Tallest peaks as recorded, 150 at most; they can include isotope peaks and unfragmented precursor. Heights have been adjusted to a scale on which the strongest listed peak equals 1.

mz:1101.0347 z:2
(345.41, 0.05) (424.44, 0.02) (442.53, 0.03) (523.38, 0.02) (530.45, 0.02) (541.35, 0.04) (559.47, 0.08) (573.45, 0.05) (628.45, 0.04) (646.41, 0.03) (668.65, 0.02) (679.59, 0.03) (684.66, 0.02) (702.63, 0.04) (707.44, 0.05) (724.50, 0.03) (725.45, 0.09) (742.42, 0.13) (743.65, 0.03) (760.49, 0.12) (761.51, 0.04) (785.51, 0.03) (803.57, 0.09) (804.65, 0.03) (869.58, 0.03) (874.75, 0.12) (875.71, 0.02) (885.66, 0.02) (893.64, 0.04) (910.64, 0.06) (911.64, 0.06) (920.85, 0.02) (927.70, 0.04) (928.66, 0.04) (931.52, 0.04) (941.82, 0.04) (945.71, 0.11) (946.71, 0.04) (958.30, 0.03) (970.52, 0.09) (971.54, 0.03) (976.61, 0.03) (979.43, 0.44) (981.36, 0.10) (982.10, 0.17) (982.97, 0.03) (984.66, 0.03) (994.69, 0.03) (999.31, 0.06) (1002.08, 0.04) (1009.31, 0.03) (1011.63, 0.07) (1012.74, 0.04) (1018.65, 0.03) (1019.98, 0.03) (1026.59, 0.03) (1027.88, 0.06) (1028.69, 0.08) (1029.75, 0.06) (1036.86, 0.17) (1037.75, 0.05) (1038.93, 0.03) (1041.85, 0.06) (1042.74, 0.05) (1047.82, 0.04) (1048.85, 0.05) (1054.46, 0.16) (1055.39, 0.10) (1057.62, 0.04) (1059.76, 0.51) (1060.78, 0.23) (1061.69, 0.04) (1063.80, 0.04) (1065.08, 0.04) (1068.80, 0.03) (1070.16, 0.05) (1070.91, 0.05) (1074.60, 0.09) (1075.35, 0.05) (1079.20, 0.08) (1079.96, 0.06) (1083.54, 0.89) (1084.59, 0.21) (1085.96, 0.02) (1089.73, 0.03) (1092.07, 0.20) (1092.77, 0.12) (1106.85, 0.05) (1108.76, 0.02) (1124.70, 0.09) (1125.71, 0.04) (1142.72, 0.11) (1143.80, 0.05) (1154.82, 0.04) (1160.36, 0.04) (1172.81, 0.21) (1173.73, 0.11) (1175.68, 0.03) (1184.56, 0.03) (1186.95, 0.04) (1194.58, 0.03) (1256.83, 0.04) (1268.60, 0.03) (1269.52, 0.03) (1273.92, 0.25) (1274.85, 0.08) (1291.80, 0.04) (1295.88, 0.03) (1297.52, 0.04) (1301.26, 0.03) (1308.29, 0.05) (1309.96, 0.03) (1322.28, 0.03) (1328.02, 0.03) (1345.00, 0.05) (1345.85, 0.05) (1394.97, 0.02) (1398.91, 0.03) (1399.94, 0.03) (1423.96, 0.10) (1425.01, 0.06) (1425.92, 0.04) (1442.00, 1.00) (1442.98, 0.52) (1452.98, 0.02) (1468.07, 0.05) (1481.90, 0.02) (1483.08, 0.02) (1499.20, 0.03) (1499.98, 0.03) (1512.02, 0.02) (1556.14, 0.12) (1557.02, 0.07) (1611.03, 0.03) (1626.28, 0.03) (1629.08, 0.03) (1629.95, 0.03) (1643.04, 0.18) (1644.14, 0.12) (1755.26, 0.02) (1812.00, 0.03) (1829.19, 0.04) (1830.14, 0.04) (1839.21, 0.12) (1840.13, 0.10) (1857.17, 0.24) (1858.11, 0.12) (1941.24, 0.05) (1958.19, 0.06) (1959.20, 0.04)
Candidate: EDKE(+57.02)SNPATINAATELDTPK, about even; alternatively ED(+57.02)KESNPATINAATELDTPK, less likely; alternatively EDK(+57.02)ESNPATINAATELDTPK, less likely; alternatively (+57.02)-EDKESNPATINAATELDTPK, less likely
From protein: Tenascin (TNC, P24821) | Taxon: Homo sapiens | Observed mass: 2200.055 Da
Labelled peaks (first sequence): 1442.00 is y14, 1442.98 is y14 iso1, 1059.76 is y10, 979.43 is y18²⁺, 1273.92 is y12, 1857.17 is b17, 1060.78 is y10 iso1, 1172.81 is y11, 1092.07 is precursor-H2O²⁺, 1643.04 is y16, 1036.86 is y19²⁺, 742.42 is b6-H2O, 1556.14 is y15, 1858.11 is b17 iso1, 874.75 is y8, 760.49 is b6, 1644.14 is y16 iso1, 1173.73 is y11 iso1, 945.71 is y9, 1142.72 is b10, 1423.96 is y14-H2O, 1124.70 is b10-H2O, 803.57 is y7, 1274.85 is y12 iso1, 559.47 is b4, 1011.63 is b9-H2O, 1557.02 is y15 iso1, 1958.19 is b18, 911.64 is b8-NH3, 910.64 is b8-H2O, 1345.85 is y13 iso1, 573.45 is y5, 1345.00 is y13, 1143.80 is b10 iso1, 541.35 is b4-H2O, 946.71 is y9 iso1, 628.45 is b5-H2O, 1959.20 is b18 iso1, 927.70 is y9-H2O, 702.63 is y6, 1154.82 is y11-H2O, 761.51 is b6 iso1, 1629.08 is b15, 646.41 is b5, 1399.94 is b13 iso1, 1398.91 is b13, 1629.95 is b15 iso1, 1611.03 is b15-H2O, 804.65 is y7 iso1, 442.53 is y4-H2O, 684.66 is y6-H2O, 1481.90 is b14-H2O, 1483.08 is b14-H2O iso1, 875.71 is y8 iso1

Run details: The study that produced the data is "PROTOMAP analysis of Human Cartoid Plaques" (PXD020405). Origin (species): Homo sapiens. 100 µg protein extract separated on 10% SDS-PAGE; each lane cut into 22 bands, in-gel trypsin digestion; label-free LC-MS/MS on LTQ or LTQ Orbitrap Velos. Protein digestion was performed with trypsin. The peptide ions were fragmented by CID. Low-resolution MS/MS; allow 0.5 m/z on fragment masses.